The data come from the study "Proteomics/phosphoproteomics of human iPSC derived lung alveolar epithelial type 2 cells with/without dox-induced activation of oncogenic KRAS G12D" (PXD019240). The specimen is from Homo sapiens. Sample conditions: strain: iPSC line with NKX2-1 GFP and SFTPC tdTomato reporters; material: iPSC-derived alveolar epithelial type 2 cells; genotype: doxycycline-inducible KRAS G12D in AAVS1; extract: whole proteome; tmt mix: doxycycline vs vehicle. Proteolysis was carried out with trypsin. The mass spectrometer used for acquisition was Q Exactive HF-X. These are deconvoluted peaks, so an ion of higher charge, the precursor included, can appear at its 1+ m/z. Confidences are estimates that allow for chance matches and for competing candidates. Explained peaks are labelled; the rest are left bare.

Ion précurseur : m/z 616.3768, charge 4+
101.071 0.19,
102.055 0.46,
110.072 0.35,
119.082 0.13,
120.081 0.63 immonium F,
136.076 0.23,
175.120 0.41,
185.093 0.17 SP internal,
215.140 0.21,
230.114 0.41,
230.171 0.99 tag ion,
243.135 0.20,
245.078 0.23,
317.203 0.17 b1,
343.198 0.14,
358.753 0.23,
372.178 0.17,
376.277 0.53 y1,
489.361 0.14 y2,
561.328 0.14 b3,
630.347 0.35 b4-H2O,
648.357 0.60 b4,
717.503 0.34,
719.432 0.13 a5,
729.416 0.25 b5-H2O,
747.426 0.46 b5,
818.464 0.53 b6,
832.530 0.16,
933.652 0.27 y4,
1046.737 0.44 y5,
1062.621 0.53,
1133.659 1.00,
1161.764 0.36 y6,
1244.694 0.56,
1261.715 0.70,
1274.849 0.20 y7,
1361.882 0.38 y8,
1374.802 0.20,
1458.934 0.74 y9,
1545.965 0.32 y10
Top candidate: [TMT6plex]-SPFSVAVSPSLDLSK[TMT6plex]IK[TMT6plex], high
Modified residues: a TMT 6/10/11-plex tag on the N-terminus, a TMT 6/10/11-plex tag on K15 and a TMT 6/10/11-plex tag on K17; Elemental formula: C105[13C]12H195N22[15N]3O31; Precursor error: +0.7 ppm; Bonds covered: 14 of 16; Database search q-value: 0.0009; Protein match: Filamin-A (FLNA, P21333); Location: 959-975; Species: Homo sapiens